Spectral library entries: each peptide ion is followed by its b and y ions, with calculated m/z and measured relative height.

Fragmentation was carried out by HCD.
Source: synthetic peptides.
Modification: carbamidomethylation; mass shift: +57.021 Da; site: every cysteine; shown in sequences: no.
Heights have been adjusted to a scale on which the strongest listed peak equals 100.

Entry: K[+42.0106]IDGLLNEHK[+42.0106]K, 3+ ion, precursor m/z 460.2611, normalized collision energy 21
```text
147.113	6 y(1)
284.197	12 b(2)
317.218	4 y(2)
349.185	7 y(5)^2
399.224	3 b(3)
405.727	4 y(6)^2
456.245	3 b(4)
490.780	12 y(8)^2
548.293	100 y(9)^2
569.329	10 b(5)
583.320	7 y(4)
604.835	23 y(10)^2
697.363	10 y(5)
810.447	2 y(6)
```

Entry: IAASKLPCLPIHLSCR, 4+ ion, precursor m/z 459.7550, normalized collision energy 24
```text
185.128	15 b(2)
336.666	5 y(5)^2
418.214	2 y(10)^3
422.182	4 y(3)
441.734	11 y(7)^2
471.293	6 b(5)
498.276	2 y(8)^2
498.607	6 y(12)^3
527.618	10 y(13)^3
535.266	6 y(4)
551.297	60 y(14)^3
574.976	100 y(15)^3
578.292	3 y(9)^2
626.818	58 y(10)^2
672.325	6 y(5)
683.360	17 y(11)^2
747.408	2 y(12)^2
790.924	3 y(13)^2
841.460	3 b(8)
882.461	9 y(7)
```

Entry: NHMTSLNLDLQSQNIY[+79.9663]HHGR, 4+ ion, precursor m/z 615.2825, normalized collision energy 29
```text
175.119	4 y(1)
232.140	13 y(2)
252.109	17 b(2)
326.143	3 y(7)^3
369.199	13 y(3)
383.150	13 b(3)
399.682	12 b(7)^2
456.224	3 b(8)^2
478.221	10 y(11)^3
484.197	15 b(4)
488.711	16 y(7)^2
506.258	12 y(4)
513.737	4 b(9)^2
552.740	3 y(8)^2
571.229	32 b(5)
596.256	95 y(9)^2
660.286	24 y(10)^2
684.313	24 b(6)
716.828	77 y(11)^2
749.288	24 y(5)
774.341	100 y(12)^2
798.356	75 b(7)
830.883	32 y(13)^2
862.372	5 y(6)
887.905	23 y(14)^2
911.440	5 b(8)
976.415	13 y(7)
1026.467	26 b(9)
1191.505	13 y(9)
```

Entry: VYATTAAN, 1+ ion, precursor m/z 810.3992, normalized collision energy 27
```text
133.061	7 y(1)
204.098	33 y(2)
263.139	27 b(2)
275.135	23 y(3)
334.176	43 b(3)
376.183	100 y(4)
435.224	43 b(4)
477.230	100 y(5)
536.271	30 b(5)
548.267	47 y(6)
607.309	87 b(6)
678.346	53 b(7)
```

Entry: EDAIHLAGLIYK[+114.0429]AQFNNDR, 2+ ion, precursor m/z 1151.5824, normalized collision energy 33
```text
175.119	23 y(1)
245.077	9 b(2)
316.114	34 b(3)
404.189	6 y(3)
429.198	13 b(4)
518.232	11 y(4)
566.257	100 b(5)
665.300	14 y(5)
679.341	62 b(6)
750.378	34 b(7)
793.359	19 y(6)
807.400	27 b(8)
864.396	28 y(7)
920.484	23 b(9)
937.487	45 y(15)^2
1033.568	14 b(10)
1106.534	27 y(8)
1269.597	60 y(9)
1382.681	37 y(10)
1495.765	10 y(11)
1552.787	73 y(12)
1623.824	79 y(13)
1736.908	28 y(14)
1873.967	9 y(15)
```